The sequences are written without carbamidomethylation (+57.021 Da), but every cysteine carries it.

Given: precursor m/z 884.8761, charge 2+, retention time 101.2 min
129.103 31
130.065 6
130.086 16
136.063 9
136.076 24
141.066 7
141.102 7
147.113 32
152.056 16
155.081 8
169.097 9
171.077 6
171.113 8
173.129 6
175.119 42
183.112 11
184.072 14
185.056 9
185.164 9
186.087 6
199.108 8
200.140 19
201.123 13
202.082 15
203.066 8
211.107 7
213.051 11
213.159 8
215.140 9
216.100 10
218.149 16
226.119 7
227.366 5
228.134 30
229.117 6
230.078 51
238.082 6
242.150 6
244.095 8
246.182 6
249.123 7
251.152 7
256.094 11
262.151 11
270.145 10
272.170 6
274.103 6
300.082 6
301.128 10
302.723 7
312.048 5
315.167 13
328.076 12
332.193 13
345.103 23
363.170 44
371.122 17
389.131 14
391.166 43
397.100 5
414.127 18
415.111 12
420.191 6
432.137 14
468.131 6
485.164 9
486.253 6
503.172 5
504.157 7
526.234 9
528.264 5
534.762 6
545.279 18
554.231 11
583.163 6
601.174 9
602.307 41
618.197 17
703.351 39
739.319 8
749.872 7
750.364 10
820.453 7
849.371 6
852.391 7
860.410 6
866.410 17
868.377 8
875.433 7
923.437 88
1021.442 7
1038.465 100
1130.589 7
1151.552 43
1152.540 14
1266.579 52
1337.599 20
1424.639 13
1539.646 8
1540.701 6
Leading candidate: NDDSADIDGYTGPWSR, probability 0.99
PTMs: none; Calculated mass: 1767.7336 Da; Precursor mass error: +2.3 ppm; Matched intensity: 54%; Backbone bonds with an ion: 13 of 15; Source protein: Pre-mRNA-processing factor 17 (prp-17, O44729); Residues: 164-179
Labelled peaks:
136.076  imm. Y
155.081  internal GP
175.119  y1
185.056  internal DS-H2O
201.123  internal DI-CO
202.082  a2
203.066  internal DS
213.051  b2-NH3
229.117  internal DI
230.078  b2
256.094  internal DSA-H2O
262.151  y2
274.103  internal DSA
328.076  b3-NH3
345.103  b3
389.131  internal DDSA
414.127  b4-H2O
415.111  b4-NH3
432.137  b4
485.164  b5-H2O
503.172  b5
528.264  y4-NH3
545.279  y4
601.174  b6-NH3
602.307  y5
618.197  b6
703.351  y6
866.410  y7
923.437  y8
1021.442  y9-NH3
1038.465  y9
1151.552  y10
1266.579  y11
1337.599  y12
1424.639  y13
1539.646  y14

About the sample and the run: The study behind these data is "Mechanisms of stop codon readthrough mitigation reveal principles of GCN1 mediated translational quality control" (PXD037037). The study covers Caenorhabditis elegans and Homo sapiens. Digestion enzyme: trypsin. For these measurements the instrument was Q Exactive HF and fragmentation was done by HCD.